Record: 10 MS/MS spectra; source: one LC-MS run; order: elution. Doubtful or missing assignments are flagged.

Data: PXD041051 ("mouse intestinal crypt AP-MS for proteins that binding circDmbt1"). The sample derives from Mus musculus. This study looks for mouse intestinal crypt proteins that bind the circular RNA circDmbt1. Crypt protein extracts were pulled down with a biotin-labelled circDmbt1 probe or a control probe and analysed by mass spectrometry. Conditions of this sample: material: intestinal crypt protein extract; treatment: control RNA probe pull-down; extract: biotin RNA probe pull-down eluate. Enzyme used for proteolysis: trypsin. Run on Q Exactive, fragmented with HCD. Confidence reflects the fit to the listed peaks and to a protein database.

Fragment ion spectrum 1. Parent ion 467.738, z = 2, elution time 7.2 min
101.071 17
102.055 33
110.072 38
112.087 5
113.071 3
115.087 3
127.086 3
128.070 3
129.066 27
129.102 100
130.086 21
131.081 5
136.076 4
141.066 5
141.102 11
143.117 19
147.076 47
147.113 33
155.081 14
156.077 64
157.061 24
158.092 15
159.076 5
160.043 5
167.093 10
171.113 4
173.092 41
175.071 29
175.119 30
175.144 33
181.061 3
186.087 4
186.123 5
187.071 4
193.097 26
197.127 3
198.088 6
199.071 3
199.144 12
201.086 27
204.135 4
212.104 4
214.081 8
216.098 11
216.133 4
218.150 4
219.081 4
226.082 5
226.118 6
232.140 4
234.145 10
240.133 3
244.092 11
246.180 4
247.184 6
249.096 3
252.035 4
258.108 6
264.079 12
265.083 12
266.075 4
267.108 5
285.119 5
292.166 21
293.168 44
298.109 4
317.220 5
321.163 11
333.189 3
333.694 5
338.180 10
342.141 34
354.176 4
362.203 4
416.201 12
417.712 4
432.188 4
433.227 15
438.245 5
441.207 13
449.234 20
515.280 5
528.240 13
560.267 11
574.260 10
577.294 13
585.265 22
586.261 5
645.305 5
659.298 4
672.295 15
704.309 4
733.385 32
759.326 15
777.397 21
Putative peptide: AEGVQSQSK as its M+1 isotope
Conf.: 99%
Elemental formula: C37H64N12O16 | Monoisotopic mass: 932.4563 Da | Order not fixed by the main ion series: A1-E2
Ions assigned: imm Q 101.071 | imm E 102.055 | y(1)-H2O 129.102 | y(1)-NH3 130.086 | y(1) 147.113 | a(2) 173.092 | b(2) 201.086 | y(2)-H2O 216.133 | y(2) 234.145 | b(3) 258.108 | y(3) 362.203 | y(4) 449.234 | y(5)-NH3 560.267 | y(5) 577.294 | y(7) 733.385

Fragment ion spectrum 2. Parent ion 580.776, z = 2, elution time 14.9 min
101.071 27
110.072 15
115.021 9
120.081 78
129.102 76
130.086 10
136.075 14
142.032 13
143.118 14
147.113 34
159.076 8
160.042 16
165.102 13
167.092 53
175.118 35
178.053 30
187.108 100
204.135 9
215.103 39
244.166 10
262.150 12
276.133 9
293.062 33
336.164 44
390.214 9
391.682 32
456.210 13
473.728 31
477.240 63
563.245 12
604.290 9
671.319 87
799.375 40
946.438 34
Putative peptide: DVFQH[Carbamidomethyl]SQSR
Conf.: 90%
Elemental formula: C48H73N17O17 | Monoisotopic mass: 1159.5370 Da | Order not fixed by the main ion series: D1-V2
Ions assigned: imm Q 101.071 | imm H 110.072 | imm F 120.081 | y(1) 175.118 | a(2) 187.108 | b(2) 215.103 | y(2) 262.150 | internal-FQ 276.133 | y(5)^2 336.164 | y(3) 390.214 | y(6)-NH3^2 391.682 | y(7)^2 473.728 | y(4) 477.240 | y(5) 671.319 | y(6) 799.375 | y(7) 946.438

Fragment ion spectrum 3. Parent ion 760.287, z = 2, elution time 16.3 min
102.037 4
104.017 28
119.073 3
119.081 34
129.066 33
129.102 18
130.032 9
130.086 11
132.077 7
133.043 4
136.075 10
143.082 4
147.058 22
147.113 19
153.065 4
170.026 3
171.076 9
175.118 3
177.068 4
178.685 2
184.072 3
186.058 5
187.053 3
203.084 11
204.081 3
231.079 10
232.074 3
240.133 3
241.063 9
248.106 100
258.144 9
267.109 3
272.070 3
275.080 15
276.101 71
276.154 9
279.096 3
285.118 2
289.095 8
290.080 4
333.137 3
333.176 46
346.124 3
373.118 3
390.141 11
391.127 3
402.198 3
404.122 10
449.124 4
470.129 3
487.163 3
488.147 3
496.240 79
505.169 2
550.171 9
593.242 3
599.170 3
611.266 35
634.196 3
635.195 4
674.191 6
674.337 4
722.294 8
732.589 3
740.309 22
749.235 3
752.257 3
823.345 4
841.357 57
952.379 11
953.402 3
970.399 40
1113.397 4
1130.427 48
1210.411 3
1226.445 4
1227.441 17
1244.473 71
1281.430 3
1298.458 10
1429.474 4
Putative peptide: TC[Propionamide]NC[Carbamidomethyl]ETEDYGEK
Conf.: 75%
Ions assigned: y(1)-H2O 129.102 | y(1)-NH3 130.086 | imm C(cam) 133.043 | imm Y 136.075 | y(1) 147.113 | a(2) 248.106 | y(2)-H2O 258.144 | internal-C[Carbamidomethyl]E-H2O 272.070 | internal-NC[Carbamidomethyl] 275.080 | b(2) 276.101 | y(2) 276.154 | internal-DY 279.096 | internal-C[Propionamide]N 289.095 | internal-C[Carbamidomethyl]E 290.080 | y(3) 333.176 | internal-TED 346.124 | b(3)-NH3 373.118 | b(3) 390.141 | internal-C[Carbamidomethyl]ET 391.127 | internal-NC[Carbamidomethyl]E 404.122 | internal-C[Propionamide]NC[Carbamidomethyl] 449.124 | y(4) 496.240 | internal-NC[Carbamidomethyl]ET 505.169 | b(4) 550.171 | y(5) 611.266 | y(6)-H2O 722.294 | y(6) 740.309 | y(7)-H2O 823.345 | y(7) 841.357 | y(8) 970.399 | y(9)-NH3 1113.397 | y(9) 1130.427 | y(10)-NH3 1227.441 | y(10) 1244.473

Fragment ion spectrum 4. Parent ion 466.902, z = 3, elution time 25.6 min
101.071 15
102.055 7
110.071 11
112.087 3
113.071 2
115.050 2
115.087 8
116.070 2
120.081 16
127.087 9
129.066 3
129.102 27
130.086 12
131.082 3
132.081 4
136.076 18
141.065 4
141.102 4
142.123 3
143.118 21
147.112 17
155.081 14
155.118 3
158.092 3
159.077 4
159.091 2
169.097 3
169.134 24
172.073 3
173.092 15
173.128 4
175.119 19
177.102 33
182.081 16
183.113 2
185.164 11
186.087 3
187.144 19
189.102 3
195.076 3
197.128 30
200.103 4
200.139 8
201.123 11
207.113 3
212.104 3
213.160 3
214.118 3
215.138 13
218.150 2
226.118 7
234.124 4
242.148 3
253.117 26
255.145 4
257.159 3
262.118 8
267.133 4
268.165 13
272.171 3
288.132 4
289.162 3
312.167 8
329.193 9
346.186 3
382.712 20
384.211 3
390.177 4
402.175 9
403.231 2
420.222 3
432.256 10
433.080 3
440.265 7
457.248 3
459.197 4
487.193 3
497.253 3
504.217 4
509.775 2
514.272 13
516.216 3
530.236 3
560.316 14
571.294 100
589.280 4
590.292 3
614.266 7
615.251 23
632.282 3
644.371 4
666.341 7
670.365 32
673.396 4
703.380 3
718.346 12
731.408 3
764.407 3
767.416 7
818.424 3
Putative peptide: [Carbamidomethyl]-FGQGGAGPVGGQGPR
Conf.: 70%
Ions assigned: imm Q 101.071 | imm R-NH3 112.087 | imm F 120.081 | y(1)-NH3 158.092 | y(1) 175.119 | a(1) 177.102 | internal-GGA 186.087 | internal-VGG 214.118 | internal-AGP 226.118 | a(2) 234.124 | y(2)-NH3 255.145 | b(2) 262.118 | y(2) 272.171 | y(3)-NH3 312.167 | y(3) 329.193 | y(8)^2 384.211 | b(3) 390.177 | y(4) 457.248 | b(5)-NH3 487.193 | b(5) 504.217 | y(5) 514.272 | y(6) 571.294 | b(7)-H2O 614.266 | b(7)-NH3 615.251 | b(7) 632.282 | y(7) 670.365 | y(8) 767.416

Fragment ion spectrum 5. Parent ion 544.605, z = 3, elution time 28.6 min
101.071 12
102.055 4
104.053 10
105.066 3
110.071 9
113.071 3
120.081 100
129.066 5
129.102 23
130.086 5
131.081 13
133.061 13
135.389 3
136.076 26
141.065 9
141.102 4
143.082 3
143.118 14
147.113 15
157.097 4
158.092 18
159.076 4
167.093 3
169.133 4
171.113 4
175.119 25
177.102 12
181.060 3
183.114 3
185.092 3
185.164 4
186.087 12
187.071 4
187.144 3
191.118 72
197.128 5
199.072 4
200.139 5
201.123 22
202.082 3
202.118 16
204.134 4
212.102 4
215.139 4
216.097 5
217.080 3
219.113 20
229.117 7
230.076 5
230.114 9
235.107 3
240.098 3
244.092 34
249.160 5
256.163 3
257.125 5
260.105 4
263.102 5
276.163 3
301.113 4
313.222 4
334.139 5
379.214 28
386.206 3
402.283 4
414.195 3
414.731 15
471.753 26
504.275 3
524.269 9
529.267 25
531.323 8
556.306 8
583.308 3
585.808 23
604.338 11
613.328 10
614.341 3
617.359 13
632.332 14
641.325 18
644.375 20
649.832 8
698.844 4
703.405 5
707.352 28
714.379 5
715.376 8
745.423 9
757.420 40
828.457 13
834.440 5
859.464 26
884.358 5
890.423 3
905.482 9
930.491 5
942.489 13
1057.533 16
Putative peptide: unassigned

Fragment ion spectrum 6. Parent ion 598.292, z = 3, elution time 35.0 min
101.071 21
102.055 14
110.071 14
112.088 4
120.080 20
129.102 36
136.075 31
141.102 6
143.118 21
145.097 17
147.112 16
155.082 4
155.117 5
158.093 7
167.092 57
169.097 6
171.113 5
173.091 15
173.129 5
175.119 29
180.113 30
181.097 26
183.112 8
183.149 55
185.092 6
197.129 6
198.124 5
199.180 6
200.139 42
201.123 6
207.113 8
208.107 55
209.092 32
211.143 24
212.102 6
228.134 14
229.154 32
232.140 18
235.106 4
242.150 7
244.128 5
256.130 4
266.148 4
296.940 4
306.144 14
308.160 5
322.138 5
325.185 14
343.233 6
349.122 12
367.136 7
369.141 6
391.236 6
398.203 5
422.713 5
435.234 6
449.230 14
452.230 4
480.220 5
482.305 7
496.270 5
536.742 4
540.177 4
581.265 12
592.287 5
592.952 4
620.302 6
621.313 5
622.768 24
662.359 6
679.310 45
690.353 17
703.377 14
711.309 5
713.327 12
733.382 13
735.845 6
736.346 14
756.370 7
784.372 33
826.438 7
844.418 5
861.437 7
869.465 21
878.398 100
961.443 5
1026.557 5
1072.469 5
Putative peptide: QPPLLGDH[Carbamidomethyl]PAEYGEGR
Conf.: 75%
Ions assigned: a(1) 101.071 | imm E 102.055 | imm H 110.071 | imm R-NH3 112.088 | imm Y 136.075 | internal-PA-CO 141.102 | internal-LG-CO 143.118 | y(1)-NH3 158.093 | internal-PA 169.097 | internal-LG 171.113 | y(1) 175.119 | y(3)^2 181.097 | internal-PL-CO 183.149 | a(2) 198.124 | b(2)-H2O 208.107 | b(2)-NH3 209.092 | internal-PL 211.143 | y(2) 232.140 | b(3)-NH3 306.144 | internal-GDH[Carbamidomethyl] 367.136 | b(8)-H2O^2 449.230 | internal-LGDH[Carbamidomethyl] 480.220 | y(9)^2 536.742 | y(5) 581.265 | parent-H2O^3 592.287 | y(11)^2 622.768 | y(12)^2 679.310 | internal-PLLGDH[Carbamidomethyl] 690.353 | b(7)-H2O 703.377 | y(13)^2 735.845 | y(14)^2 784.372 | y(8) 878.398 | y(9) 1072.469

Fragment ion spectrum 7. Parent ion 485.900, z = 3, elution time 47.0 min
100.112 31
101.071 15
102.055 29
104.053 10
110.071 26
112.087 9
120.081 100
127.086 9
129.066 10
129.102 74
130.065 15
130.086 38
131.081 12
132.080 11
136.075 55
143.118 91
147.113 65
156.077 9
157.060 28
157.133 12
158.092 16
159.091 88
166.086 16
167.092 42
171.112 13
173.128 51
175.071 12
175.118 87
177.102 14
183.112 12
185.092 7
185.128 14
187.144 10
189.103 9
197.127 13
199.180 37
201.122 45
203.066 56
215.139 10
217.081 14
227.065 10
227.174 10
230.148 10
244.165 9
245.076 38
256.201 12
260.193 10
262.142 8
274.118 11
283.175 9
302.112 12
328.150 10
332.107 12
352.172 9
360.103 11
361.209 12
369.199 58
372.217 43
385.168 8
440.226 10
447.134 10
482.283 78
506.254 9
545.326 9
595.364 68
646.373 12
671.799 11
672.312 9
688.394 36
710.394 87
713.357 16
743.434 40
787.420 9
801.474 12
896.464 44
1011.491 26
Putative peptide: ISDEDWDIIH[Carbamidomethyl]R
Conf.: 90%
Elemental formula: C63H94N18O22 | Monoisotopic mass: 1454.6790 Da | Order not fixed by the main ion series: D3-E4
Ions assigned: imm E 102.055 | imm H 110.071 | imm R-NH3 112.087 | y(1)-NH3 158.092 | imm W 159.091 | a(2) 173.128 | y(1) 175.118 | b(2)-H2O 183.112 | b(2) 201.122 | internal-SDE 332.107 | y(2)-NH3 352.172 | internal-DED 360.103 | y(2) 369.199 | y(6)-NH3^2 440.226 | internal-SDED 447.134 | y(3) 482.283 | y(7)^2 506.254 | y(4) 595.364 | y(10)^2 671.799 | y(5) 710.394 | y(6) 896.464 | y(7) 1011.491

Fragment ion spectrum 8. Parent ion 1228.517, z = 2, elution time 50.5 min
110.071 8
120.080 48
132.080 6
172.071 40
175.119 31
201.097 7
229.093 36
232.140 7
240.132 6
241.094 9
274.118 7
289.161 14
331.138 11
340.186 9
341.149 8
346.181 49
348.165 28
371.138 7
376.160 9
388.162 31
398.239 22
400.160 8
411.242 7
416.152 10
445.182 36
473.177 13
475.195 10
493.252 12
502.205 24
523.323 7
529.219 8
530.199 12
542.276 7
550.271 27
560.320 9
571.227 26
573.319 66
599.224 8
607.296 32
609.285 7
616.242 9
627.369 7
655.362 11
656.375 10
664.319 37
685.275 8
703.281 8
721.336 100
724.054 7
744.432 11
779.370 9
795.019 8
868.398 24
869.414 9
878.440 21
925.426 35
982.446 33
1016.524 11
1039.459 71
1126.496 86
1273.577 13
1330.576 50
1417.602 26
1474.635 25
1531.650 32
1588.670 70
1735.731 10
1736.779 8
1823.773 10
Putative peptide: unassigned

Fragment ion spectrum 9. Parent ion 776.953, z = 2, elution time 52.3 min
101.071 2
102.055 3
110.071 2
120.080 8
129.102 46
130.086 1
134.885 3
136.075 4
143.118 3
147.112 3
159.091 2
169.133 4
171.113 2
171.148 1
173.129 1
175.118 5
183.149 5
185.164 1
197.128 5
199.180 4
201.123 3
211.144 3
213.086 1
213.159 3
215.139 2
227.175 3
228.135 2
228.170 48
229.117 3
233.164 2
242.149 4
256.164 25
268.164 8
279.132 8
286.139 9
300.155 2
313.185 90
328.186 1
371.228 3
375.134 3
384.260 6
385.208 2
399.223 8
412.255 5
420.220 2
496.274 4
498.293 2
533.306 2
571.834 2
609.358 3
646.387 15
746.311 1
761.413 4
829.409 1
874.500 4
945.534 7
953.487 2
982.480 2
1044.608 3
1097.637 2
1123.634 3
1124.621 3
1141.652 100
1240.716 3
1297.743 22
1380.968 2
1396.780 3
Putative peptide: [Carbamidomethyl]-VVGVPVALDLITSGR
Conf.: 70%
Ions assigned: a(1) 129.102 | internal-VA-CO 143.118 | internal-VP-CO 169.133 | internal-VA 171.113 | y(1) 175.118 | internal-VP 197.128 | internal-LI-CO 199.180 | internal-LD-CO 201.123 | internal-IT 215.139 | internal-LI 227.175 | a(2) 228.170 | internal-LD 229.117 | b(2) 256.164 | internal-PVA 268.164 | internal-ALD 300.155 | b(3) 313.185 | a(4) 384.260 | internal-VALD 399.223 | b(4) 412.255 | y(4) 420.220 | internal-PVALD 496.274 | y(5) 533.306 | internal-PVALDL 609.358 | y(6) 646.387 | y(7) 761.413 | y(8) 874.500 | y(9) 945.534 | y(10) 1044.608 | y(11)-H2O 1123.634 | y(11)-NH3 1124.621 | y(11) 1141.652 | y(12) 1240.716 | y(13) 1297.743

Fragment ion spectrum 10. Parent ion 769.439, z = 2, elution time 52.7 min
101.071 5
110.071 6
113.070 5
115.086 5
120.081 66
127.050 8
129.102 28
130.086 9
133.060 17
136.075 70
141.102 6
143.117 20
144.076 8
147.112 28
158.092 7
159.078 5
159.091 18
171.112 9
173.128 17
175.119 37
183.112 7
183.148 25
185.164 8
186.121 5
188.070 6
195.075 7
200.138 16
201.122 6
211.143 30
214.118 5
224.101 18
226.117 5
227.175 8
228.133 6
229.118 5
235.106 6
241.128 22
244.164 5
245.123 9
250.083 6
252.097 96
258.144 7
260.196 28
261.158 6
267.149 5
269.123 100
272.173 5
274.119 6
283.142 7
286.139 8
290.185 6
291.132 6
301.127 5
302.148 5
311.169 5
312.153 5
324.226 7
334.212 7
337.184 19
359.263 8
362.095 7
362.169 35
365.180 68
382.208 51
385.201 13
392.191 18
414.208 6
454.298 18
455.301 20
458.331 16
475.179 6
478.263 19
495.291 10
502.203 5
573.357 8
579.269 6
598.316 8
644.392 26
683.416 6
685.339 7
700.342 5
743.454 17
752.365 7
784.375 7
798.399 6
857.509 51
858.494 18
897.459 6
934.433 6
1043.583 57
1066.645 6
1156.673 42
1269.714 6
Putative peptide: [Carbamidomethyl]-NPILWNVADVVIK
Conf.: 35%
Ions assigned: y(1)-H2O 129.102 | y(1)-NH3 130.086 | internal-VA-CO 143.117 | a(1) 144.076 | y(1) 147.112 | imm W 159.091 | internal-VA 171.112 | internal-PI-CO 183.148 | internal-PI 211.143 | internal-NV 214.118 | internal-IL 227.175 | a(2) 241.128 | b(2)-NH3 252.097 | y(2) 260.196 | b(2) 269.123 | internal-VAD 286.139 | internal-WN 301.127 | internal-PIL 324.226 | y(3) 359.263 | b(3)-NH3 365.180 | b(3) 382.208 | y(4) 458.331 | b(4)-NH3 478.263 | b(4) 495.291 | y(5) 573.357 | y(6) 644.392 | y(7) 743.454 | y(8) 857.509 | y(9) 1043.583 | y(10) 1156.673